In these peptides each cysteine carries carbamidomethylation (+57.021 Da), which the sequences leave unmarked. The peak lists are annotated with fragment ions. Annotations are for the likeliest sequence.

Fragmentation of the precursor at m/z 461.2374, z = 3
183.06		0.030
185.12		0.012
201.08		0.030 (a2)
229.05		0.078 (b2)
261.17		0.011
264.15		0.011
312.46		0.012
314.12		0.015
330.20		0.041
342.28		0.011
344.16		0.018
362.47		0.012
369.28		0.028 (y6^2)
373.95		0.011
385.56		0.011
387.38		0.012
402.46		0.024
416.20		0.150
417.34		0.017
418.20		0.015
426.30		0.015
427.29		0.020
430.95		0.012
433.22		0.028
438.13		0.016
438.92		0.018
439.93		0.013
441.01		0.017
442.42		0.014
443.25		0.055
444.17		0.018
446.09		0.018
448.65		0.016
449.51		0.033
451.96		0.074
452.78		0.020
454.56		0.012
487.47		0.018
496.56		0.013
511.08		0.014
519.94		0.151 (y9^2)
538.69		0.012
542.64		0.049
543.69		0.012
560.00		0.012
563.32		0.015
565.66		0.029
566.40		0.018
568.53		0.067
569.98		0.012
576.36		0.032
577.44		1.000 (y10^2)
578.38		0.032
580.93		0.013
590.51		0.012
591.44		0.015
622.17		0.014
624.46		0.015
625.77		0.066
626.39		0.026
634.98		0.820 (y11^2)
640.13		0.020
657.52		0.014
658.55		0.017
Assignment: IDDN[+0.9840]GELHLLNK (fairly confident)
Mods: deamidation on N4 | Formula: C59H96N16O22 | Theoretical neutral mass: 1380.6885 Da | Precursor mass error: +1.3 ppm | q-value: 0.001 | Species: Staphylococcus aureus

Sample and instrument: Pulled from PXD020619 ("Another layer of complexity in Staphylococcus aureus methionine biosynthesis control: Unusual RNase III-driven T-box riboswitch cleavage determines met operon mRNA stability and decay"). Biological source: Staphylococcus aureus subsp. aureus str. Newman. Digestion protease: trypsin. Precursor fragmentation: CID. Fragment masses are of low resolution, good to about 0.5 m/z.